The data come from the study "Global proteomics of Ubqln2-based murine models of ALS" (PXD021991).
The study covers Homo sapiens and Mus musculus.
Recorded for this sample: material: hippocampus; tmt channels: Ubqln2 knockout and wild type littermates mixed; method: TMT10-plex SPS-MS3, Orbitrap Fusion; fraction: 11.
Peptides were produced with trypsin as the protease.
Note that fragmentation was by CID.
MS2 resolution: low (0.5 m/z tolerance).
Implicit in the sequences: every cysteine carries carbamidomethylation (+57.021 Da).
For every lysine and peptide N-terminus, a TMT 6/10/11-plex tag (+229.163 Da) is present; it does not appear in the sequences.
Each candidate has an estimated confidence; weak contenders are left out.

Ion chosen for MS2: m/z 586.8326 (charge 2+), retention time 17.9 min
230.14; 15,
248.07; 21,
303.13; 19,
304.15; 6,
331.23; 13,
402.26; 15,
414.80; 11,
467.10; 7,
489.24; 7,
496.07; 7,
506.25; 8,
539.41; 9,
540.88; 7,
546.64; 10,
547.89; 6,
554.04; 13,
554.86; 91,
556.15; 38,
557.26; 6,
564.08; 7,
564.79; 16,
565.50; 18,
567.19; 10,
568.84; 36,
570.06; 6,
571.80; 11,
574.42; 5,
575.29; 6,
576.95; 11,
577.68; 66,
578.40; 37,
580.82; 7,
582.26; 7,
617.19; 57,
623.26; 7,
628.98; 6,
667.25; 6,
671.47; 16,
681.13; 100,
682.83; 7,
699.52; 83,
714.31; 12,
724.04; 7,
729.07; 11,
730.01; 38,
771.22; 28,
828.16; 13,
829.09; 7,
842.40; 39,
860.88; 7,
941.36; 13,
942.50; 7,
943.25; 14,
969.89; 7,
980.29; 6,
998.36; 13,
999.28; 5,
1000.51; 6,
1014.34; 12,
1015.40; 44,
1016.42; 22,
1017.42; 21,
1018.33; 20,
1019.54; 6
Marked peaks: y5^2 = 230.14 | y6 +P = 556.15 | y8 +SQ = 771.22 | y9 +A = 842.40 | b3 +TAS = 489.24 | b4 +Q = 617.19 | b5 +P = 714.31 | b7 +GG = 828.16 | b8 +L = 941.36 | b9 +G = 998.36 | y7-17 = 667.25 | b9-18 = 980.29 | a1 = 303.13 | y4 or b2 = 402.26 | precursor-18^2 = 577.68 | y6+i = 557.26 | b7+i = 829.09 | b8+i = 942.50 | b9+i = 999.28
Proposed peptides:
1) TASQPGGLGR, 99%
PTMs: only the fixed ones; Theoretical neutral mass: 1171.6512 Da; Precursor error: -0.5 ppm; Intensity explained: 31%; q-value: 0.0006; From protein: Voltage-dependent T-type calcium channel subunit alpha-1H (Cacna1h, O88427); Location: 765-774